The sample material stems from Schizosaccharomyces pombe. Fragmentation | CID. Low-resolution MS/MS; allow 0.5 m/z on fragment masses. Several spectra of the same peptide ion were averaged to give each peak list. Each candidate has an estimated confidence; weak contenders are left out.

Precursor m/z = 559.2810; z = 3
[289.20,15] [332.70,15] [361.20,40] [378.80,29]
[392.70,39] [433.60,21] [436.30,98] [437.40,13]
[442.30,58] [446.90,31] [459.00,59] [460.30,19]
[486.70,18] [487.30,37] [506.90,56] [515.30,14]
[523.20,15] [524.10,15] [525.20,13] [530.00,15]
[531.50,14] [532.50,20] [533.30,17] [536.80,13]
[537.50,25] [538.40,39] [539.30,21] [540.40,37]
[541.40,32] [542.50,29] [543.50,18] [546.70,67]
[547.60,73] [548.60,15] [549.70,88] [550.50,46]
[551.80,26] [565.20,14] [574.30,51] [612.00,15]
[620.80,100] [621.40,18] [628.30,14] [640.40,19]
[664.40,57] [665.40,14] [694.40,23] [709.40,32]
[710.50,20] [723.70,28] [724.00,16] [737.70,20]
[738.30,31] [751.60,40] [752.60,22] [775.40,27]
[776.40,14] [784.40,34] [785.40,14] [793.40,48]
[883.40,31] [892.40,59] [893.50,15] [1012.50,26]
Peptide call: DKSDQPIVEVEFNR (confidence 99%)
Calculated monoisotopic mass: 1674.8213 Da
Explained intensity: 46%
Organism: Schizosaccharomyces pombe
Order taken from the database: D1-Q5, P6-I7
Assignments:
620.80  b11^2
436.30  y3
892.40  y7
442.30  b8^2
664.40  y5
506.90  b9^2
574.30  b5
793.40  y6
751.60  b13^2
392.70  b7^2
784.40  b7
446.90  y7^2
883.40  b8
775.40  y6-H2O
1012.50  b9
551.80  y9^2
694.40  b12^2
893.50  y7 iso1
332.70  y5^2
612.00  b11-H2O^2
289.20  y2
785.40  b7 iso1
665.40  y5 iso1
565.20  y4
437.40  y3 iso1